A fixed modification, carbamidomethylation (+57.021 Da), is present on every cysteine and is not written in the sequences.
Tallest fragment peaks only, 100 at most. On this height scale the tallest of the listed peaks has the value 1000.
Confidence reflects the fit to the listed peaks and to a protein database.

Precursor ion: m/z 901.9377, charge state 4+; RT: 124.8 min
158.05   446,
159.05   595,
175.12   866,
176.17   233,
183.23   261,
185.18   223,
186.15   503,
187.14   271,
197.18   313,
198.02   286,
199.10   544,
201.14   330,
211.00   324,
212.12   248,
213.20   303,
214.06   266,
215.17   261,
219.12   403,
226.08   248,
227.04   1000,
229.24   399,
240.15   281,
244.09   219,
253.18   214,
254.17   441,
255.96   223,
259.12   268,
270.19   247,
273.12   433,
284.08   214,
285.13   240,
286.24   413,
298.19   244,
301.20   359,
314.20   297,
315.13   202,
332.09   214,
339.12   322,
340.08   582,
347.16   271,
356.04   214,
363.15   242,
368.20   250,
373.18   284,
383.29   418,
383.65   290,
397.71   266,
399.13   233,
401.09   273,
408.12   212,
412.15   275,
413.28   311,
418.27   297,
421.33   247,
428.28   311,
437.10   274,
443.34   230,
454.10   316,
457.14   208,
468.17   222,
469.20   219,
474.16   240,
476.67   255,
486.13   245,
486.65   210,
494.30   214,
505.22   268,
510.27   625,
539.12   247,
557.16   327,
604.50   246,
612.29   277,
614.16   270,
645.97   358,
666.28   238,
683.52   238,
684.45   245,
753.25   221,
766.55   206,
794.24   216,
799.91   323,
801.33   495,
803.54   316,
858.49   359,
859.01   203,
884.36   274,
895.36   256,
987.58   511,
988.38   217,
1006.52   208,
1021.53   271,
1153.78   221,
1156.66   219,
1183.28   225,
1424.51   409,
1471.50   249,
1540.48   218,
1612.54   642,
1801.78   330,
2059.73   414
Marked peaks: 175.12 y1, 801.33 y8, 401.09 y8^2, 987.58 y9, 494.30 y9^2, 684.45 y12^2, 1424.51 y13, 884.36 y16^2, 486.13 y4-17 or b8^2, 159.05 imm(W)
Assignment: TSEDPRFHAGQEVLLTGWGVGENHWGGLAEQAR
Est. probability: 0.90
Modifications: none
Calculated mass: 3603.7243 Da
Explained intensity: 13%
Protein: Probable acrylyl-CoA reductase AcuI (acuI, P26646)
Residues: 71-103
Taxon: Escherichia coli
Neutral mass: 3603.722 Da
Order not shown by the fragments: T1-G17, W18-V20, E22-H24, G26-A32

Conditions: The sample was prepared from Escherichia coli. Sample conditions: material: cells. Proteolytic enzyme: trypsin. The mass spectrometer used for acquisition was Orbitrap Fusion Lumos. Fragment tolerance: 0.5 m/z.